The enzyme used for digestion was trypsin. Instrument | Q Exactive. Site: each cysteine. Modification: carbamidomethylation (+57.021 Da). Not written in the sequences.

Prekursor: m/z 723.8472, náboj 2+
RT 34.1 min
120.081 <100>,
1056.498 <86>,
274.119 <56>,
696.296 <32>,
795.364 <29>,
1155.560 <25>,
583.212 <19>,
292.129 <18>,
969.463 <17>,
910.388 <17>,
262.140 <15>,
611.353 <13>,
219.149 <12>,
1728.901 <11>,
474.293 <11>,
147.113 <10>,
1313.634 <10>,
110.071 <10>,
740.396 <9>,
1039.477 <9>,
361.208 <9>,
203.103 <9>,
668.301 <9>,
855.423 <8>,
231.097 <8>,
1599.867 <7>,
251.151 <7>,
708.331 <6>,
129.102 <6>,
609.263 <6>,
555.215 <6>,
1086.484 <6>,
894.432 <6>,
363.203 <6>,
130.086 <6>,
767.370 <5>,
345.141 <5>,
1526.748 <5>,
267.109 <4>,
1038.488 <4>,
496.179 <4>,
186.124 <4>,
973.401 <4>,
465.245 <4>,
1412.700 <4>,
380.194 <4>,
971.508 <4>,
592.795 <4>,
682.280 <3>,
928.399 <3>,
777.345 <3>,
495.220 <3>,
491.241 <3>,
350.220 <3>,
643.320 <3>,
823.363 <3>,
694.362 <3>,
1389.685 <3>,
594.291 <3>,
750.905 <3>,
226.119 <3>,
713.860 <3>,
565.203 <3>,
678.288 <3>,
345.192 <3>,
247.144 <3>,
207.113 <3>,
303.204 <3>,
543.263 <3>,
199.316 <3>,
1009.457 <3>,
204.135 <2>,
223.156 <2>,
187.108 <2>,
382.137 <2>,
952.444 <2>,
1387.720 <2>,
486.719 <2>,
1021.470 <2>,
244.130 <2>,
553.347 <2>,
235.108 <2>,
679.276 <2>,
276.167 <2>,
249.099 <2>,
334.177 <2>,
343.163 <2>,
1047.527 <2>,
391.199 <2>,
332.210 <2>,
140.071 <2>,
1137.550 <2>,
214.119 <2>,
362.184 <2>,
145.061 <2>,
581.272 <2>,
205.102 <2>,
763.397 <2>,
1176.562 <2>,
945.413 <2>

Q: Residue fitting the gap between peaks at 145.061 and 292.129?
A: Taking the difference yields 147.068, in agreement with phenylalanine (F), residue mass 147.068.

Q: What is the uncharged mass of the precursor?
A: Result 1445.680 Da; calc: (m/z − 1.00728) × 2.

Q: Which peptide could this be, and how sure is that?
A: GSFVSNDEHLVDK [0.99]

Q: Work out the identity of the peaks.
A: 110.071 imm(H), 120.081 imm(F), 129.102 y1-H2O+, 130.086 y1-NH3+, 145.061 b2+, 147.113 y1+, 187.108 int VS, 207.113 int SF-CO, 219.149 int FV-CO, 223.156 int HL-CO, 235.108 int SF, 244.130 y2-H2O+, 247.144 int FV, 249.099 int EH-H2O, 251.151 int HL, 262.140 y2+, 267.109 int EH, 274.119 b3-H2O+, 292.129 b3+, 334.177 int SFV, 350.220 int HLV, 361.208 y3+, 362.184 y6-NH3++, 363.203 a4+, 380.194 int EHL, 382.137 int DEH, 391.199 b4+, 465.245 int HLVD, 474.293 y4+, 495.220 int DEHL, 496.179 int NDEH, 611.353 y5+, 740.396 y6+, 855.423 y7+, 945.413 a9+, 952.444 y8-NH3+, 969.463 y8+, 973.401 b9+, 1038.488 y9-H2O+, 1039.477 y9-NH3+, 1056.498 y9+, 1086.484 b10+, 1137.550 y10-H2O+, 1155.560 y10+

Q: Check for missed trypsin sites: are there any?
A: Missed sites: 0.

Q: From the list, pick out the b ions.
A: b2, b3, b4, b9 and b10.

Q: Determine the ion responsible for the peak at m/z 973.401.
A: What appears at m/z 973.401 is b9+, namely the first 9 residues (GSFVSNDEH), charge 1+.